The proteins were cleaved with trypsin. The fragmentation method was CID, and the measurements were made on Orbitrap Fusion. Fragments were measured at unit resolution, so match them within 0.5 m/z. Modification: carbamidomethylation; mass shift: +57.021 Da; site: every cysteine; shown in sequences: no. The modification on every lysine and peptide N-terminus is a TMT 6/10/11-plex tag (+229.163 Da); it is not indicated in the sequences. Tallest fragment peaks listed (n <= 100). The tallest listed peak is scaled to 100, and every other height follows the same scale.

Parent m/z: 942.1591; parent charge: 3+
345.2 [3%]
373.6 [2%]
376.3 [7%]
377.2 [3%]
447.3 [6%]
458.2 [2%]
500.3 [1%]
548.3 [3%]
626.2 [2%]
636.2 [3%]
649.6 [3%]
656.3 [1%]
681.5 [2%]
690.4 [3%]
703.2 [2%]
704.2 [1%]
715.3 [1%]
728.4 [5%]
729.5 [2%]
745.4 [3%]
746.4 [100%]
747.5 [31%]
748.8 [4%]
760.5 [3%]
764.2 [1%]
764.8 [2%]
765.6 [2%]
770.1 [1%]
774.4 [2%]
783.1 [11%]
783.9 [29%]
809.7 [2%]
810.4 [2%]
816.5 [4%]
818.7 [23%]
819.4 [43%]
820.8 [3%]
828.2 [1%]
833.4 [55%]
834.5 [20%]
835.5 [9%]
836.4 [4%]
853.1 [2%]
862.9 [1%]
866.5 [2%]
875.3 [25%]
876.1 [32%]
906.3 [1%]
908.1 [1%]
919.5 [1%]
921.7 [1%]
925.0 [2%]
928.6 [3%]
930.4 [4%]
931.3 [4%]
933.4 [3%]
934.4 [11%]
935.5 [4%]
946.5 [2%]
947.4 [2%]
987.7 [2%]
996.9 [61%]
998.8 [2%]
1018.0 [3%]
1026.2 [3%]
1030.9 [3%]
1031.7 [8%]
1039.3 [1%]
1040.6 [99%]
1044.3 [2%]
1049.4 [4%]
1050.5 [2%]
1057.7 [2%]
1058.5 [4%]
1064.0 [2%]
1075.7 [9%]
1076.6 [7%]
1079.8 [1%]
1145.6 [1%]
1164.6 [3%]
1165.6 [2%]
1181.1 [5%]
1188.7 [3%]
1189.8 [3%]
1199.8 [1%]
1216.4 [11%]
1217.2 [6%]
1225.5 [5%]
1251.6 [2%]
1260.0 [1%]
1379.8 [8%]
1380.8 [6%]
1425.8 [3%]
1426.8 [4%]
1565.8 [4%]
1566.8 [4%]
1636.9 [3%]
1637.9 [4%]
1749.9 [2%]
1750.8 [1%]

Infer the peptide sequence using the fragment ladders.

Neutral precursor mass: 2823.455 Da, from m/z 942.1591 at charge 3+.

Start at 19.018 (water plus a proton) and follow the y series from the C-terminus:
y1 376.3: +357.3 = K(+229.16)
y2 447.3: +71.0 = A
y3 548.3: +101.0 = T
y5 746.4: +198.1 = maybe P + T, or V + V; order not shown
y6 833.4: +87.0 = S
y7 946.5: +113.1 = L/I
y8 1075.7: +129.2 = E
y9 1188.7: +113.0 = L/I
Delta mass, final y ion to intact peptide (MH+): 1635.8 = a gap that this step does not resolve

b series | from N-terminus | start H+ (1.007):
b 636.2: +635.2 = a gap that this step does not resolve
b 934.4: +298.2 = a gap that this step does not resolve
b 1049.4: +115.0 = D
b 1164.6: +115.2 = D
b 1251.6: +87.0 = S
b 1379.8: +128.2 = Q
b 1565.8: +186.0 = W
b 1636.9: +71.1 = A

From these steps alone: [635.2 Da][298.2 Da]DDSQWALELS[198.1 Da]TAK. Any L could be I.

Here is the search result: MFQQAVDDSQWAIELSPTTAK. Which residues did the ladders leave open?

[TMT6plex]-MFQ weighs 635.330, for the gap of 635.2.
QAV weighs 298.164, for the gap of 298.2.
PT weighs 198.100, for the gap of 198.1.
Calculated mass 2823.452 Da; observed 2823.455 Da.

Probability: 0.99
Annotation: 376.3 y1+, 447.3 y2+, 548.3 y3+, 636.2 b3+, 690.4 b10++, 728.4 y5-H2O+, 746.4 y5+, 747.5 y5+ isotope, 774.4 b11-H2O++, 783.1 b11++, 816.5 y6-NH3+, 819.4 b12++, 833.4 y6+, 834.5 y6+ isotope, 866.5 b13-H2O++, 875.3 b13++, 928.6 y7-H2O+, 934.4 b6+, 935.5 b6+ isotope, 946.5 y7+, 996.9 b15++, 1049.4 b7+, 1050.5 b7+ isotope, 1058.5 y8-NH3+, 1075.7 y8+, 1076.6 y8+ isotope, 1164.6 b8+, 1165.6 b8+ isotope, 1188.7 y9+, 1216.4 b20-H2O++ or b20-NH3++, 1251.6 b9+, 1379.8 b10+, 1380.8 b10+ isotope, 1565.8 b11+, 1566.8 b11+ isotope, 1636.9 b12+, 1637.9 b12+ isotope